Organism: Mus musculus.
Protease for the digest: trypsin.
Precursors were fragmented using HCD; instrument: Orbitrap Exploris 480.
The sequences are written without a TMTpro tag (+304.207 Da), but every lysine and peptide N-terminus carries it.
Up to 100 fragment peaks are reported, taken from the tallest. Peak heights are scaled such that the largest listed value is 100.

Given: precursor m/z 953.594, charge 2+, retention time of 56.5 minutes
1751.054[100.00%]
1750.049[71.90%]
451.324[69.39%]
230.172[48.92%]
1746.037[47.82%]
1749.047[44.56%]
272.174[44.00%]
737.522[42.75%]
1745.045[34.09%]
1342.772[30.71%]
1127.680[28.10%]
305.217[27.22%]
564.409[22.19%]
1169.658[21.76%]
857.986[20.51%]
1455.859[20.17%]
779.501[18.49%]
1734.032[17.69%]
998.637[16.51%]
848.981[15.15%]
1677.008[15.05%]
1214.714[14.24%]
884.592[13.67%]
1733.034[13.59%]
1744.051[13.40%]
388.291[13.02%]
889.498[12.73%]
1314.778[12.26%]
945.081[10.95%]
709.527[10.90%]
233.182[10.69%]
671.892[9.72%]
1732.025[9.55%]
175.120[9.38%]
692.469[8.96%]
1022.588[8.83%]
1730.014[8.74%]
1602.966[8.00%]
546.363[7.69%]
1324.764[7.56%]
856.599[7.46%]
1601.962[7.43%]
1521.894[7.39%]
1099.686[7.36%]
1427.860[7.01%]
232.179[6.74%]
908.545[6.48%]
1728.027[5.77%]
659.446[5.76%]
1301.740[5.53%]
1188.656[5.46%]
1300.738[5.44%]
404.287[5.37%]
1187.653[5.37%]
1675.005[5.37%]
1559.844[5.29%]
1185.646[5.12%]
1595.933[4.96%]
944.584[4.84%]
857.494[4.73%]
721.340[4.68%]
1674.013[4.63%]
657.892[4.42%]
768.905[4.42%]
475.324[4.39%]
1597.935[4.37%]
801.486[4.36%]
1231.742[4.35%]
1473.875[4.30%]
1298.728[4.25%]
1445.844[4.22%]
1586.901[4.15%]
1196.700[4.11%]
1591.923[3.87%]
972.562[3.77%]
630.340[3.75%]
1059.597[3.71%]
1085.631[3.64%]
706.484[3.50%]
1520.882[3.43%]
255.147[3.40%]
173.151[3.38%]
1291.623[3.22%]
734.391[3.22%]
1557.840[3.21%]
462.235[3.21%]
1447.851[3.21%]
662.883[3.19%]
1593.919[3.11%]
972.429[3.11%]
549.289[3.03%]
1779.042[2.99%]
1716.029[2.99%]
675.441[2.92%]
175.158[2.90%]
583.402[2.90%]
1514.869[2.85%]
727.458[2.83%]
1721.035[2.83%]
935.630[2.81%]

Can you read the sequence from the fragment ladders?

The neutral mass of the precursor (m/z 953.594, 2+) is 1905.173 Da.

y ions read from the C-terminal end; the starting point is water plus a proton (19.018):
y1 451.324: +432.306 = K(+304.21)
y2 564.409: +113.085 = L/I
y3 692.469: +128.060 = Q
y4 779.501: +87.032 = S
y5 908.545: +129.044 = E
y6 1022.588: +114.043 = N
y7 1169.658: +147.070 = F
How far from the last y ion to MH+? 736.52 = K(+304.21) with the terminal +304.21

Series: b; read from: N-terminus; start: a proton (1.007):
b1 737.522: +736.515 = K(+304.21) with the terminal +304.21
b2 884.592: +147.070 = F
b3 998.637: +114.045 = N
b4 1127.680: +129.043 = E
b5 1214.714: +87.034 = S
b6 1342.772: +128.058 = Q
b7 1455.859: +113.087 = L/I
From the final b ion to the full peptide (MH+, water subtracted): 432.31 = K(+304.21)

Sequence matched: KFNESQIK (theoretical mass 1905.151 Da). Caveat: nothing in these steps tells L from I.

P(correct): 0.99
Ions assigned:
m/z 451.324: y1
m/z 737.522: b1
m/z 1342.772: b6
m/z 1127.680: b4
m/z 305.217: whole tag
m/z 564.409: y2
m/z 1169.658: y7
m/z 1455.859: b7
m/z 779.501: y4
m/z 998.637: b3
m/z 1214.714: b5
m/z 884.592: b2
m/z 1314.778: a6
m/z 945.081: parent-NH3++
m/z 709.527: a1
m/z 671.892: b6++
m/z 692.469: y3
m/z 1022.588: y6
m/z 1324.764: b6-H2O
m/z 856.599: a2
m/z 1099.686: a4
m/z 1427.860: a7
m/z 908.545: y5
m/z 944.584: parent-H2O++
m/z 1196.700: b5-H2O
m/z 662.883: b6-H2O++
m/z 675.441: y3-NH3